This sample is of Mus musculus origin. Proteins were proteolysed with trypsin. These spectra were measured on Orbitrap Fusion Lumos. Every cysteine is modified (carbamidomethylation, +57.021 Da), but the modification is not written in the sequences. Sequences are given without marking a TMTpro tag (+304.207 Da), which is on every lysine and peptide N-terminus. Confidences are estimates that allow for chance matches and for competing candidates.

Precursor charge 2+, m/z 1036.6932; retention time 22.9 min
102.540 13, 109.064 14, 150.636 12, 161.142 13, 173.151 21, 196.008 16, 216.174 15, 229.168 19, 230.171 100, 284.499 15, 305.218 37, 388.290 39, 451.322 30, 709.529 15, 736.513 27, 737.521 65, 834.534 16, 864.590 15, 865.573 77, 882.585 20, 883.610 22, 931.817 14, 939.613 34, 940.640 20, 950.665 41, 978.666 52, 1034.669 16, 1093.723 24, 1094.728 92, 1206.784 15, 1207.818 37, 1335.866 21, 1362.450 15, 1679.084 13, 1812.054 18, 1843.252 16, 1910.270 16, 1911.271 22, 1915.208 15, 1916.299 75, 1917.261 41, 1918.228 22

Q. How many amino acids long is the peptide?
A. 8 residues in total.

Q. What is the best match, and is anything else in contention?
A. KQLGPGKK (near certain)

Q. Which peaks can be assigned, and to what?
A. y1 at 451.322, y2 at 883.610, y3 at 940.640, y5 at 1094.728, y6 at 1207.818, y7 at 1335.866, b1 at 737.521, b2 at 865.573, b3 at 978.666, a1 at 709.529, a3 at 950.665, cleaved tag at 305.218